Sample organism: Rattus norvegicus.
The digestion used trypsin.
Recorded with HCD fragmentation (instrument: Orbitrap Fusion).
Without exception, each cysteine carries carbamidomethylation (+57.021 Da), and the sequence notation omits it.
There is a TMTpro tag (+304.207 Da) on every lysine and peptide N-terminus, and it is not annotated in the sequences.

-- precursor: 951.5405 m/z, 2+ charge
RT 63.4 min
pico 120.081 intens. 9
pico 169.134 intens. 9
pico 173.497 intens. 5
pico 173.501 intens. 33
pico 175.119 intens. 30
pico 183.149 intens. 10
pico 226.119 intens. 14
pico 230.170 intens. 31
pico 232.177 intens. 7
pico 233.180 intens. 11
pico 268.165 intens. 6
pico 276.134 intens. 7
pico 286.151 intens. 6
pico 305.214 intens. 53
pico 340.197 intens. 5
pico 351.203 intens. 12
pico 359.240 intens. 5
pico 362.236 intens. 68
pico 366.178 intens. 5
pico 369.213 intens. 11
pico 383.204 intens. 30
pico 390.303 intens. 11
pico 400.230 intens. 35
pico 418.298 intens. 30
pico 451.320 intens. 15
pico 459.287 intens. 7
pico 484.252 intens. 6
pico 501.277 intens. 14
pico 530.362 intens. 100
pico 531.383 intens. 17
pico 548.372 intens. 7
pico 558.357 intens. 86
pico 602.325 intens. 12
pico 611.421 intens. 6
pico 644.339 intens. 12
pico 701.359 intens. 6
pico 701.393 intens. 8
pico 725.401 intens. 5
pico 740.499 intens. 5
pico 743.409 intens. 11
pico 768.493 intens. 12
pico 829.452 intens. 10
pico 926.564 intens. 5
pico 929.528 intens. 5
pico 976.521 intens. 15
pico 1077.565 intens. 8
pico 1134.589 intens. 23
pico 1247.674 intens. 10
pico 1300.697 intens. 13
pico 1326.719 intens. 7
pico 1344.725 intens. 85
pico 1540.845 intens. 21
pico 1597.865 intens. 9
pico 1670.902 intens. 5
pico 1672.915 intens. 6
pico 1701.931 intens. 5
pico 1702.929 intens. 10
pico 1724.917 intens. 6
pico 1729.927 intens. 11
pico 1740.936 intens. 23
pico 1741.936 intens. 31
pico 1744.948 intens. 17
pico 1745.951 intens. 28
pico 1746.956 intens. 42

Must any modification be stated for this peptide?
Modifications to report: none.

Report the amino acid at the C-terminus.
R, that is, arginine.

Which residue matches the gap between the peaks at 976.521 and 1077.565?
A difference of 101.044 is observed; it matches threonine (T), residue mass 101.048.

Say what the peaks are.
175.119 y1, 400.230 y3, 501.277 y4, 602.325 y5, 701.393 y6, 829.452 y7, 976.521 y8, 1077.565 y9, 1134.589 y10, 1247.674 y11, 1344.725 y12, 1540.845 y14, 362.236 b1, 459.287 b2, 558.357 b3, 768.493 b5, 926.564 b7, 286.151 y2-NH3, 383.204 y3-NH3, 484.252 y4-NH3, 1326.719 y12-H2O, 530.362 a3, 740.499 a5, 226.119 internal PQ, 268.165 internal PLG, 276.134 internal FQ, 369.213 internal PLGT, 644.339 internal PLGTFQ, 120.081 Imm-F, 305.214 whole tag

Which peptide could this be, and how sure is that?
GPVPLGTFQVTTPQR
Assignment confidence: 0.99
Alternatives: -

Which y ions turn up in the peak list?
y1, y3, y4, y5, y6, y7, y8, y9, y10, y11, y12 and y14.

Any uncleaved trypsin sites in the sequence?
Missed cleavages: none.

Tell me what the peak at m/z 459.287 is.
The identity of the m/z 459.287 peak is b2: the first 2 residues (GP), charge 1+.